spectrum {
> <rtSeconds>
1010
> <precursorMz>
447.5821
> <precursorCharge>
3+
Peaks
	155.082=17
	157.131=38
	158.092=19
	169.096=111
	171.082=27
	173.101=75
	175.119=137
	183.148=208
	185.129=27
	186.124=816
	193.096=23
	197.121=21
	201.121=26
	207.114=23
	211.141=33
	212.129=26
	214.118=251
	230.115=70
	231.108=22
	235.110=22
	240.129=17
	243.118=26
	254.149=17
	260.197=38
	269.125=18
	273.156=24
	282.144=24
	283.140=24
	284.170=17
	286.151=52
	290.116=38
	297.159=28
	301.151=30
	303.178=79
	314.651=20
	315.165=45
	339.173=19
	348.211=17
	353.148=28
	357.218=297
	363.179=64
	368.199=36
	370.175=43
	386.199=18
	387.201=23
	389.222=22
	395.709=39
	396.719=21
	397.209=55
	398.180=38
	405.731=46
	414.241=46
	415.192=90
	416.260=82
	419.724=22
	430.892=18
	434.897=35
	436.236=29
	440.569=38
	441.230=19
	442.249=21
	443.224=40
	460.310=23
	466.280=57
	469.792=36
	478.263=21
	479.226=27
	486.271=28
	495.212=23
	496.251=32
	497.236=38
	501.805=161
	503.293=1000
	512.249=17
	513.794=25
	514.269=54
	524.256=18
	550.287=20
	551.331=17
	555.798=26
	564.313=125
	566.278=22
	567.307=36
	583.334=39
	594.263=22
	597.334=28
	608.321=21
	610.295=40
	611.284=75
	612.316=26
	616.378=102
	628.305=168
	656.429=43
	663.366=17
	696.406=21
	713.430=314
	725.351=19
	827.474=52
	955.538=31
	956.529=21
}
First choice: NVTAGANPISLQR (confidence 99%)
Modified residues: none
Calculated monoisotopic mass: 1339.7208 Da
Mass error: +2.7 ppm
Order not shown by the fragments: N1-V2
Annotated peaks:
m/z 158.09: y1-17
m/z 175.12: y1
m/z 186.12: a2
m/z 201.12: int. VT
m/z 214.12: b2
m/z 230.12: int. TAG
m/z 283.14: int. ANP
m/z 286.15: y2-17
m/z 297.16: b3-18
m/z 301.15: int. TAGA
m/z 303.18: y2
m/z 315.17: b3
m/z 348.21: y6-18(2+)
m/z 357.22: y6(2+)
m/z 386.20: b4
m/z 405.73: y7-17(2+)
m/z 414.24: y7(2+)
m/z 416.26: y3
m/z 443.22: b5
m/z 478.26: y9(2+)
m/z 486.27: y4-17
m/z 496.25: b6-18
m/z 497.24: b6-17
m/z 503.29: y4
m/z 513.79: y10(2+)
m/z 514.27: b6
m/z 555.80: y11-17(2+)
m/z 564.31: y11(2+)
m/z 610.30: b7-18
m/z 611.28: b7-17
m/z 616.38: y5
m/z 628.31: b7
m/z 696.41: y6-17
m/z 713.43: y6
m/z 725.35: b8
m/z 827.47: y7
m/z 955.54: y9

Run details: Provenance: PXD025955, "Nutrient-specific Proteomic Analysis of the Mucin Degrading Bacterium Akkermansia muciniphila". Origin (species): Akkermansia muciniphila ATCC BAA-835. Whole-cell proteins separated by SDS-PAGE, in-gel reduced, alkylated and trypsin digested; nano-LC-MS/MS on nanoACQUITY UPLC with LTQ Orbitrap XL or Eksigent nanoLC-2D with LTQ XL. Conditions of this sample: strain: ATCC BAA-835; material: whole cells. Proteolysis: trypsin.